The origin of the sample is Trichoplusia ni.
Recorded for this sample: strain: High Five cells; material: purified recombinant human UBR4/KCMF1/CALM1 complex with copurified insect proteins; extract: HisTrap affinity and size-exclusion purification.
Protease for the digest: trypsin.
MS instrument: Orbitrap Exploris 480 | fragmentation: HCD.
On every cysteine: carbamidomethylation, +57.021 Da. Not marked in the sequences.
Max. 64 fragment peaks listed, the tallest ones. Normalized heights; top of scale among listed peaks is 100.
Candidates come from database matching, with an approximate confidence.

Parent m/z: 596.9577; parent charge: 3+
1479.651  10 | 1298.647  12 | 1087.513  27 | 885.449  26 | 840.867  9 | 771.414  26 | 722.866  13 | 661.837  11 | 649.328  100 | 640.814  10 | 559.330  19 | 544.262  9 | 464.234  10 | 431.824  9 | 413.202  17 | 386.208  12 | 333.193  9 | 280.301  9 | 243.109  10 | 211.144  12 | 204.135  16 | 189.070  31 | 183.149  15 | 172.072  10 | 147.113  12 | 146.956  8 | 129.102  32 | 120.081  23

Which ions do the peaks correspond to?
120.081 = imm F | 129.102 = y1-H2O | 147.113 = y1 | 183.149 = internal PL-CO | 189.070 = b2 | 204.135 = y2 | 211.144 = internal PL | 386.208 = y7²⁺ | 413.202 = internal PLSD | 544.262 = y10²⁺ | 559.330 = y5 | 640.814 = y12-NH3²⁺ | 649.328 = y12²⁺ | 722.866 = y13²⁺ | 771.414 = y7 | 885.449 = y8 | 1087.513 = y10

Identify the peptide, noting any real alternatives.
{"MGVGFPLSDNPDARQGK": 0.90}

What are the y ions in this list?
y1, y2, y5, y7, y8, y10, y12 and y13.

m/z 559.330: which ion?
That peak, m/z 559.330, is y5: the last 5 residues (ARQGK), charge 1+.

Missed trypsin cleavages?
Cleavage did not occur after R14; the total is 1.

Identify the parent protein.
PHD finger protein 14 isoform X1 (LOC113500783, A0A7E5WAL0), residues 534 to 550.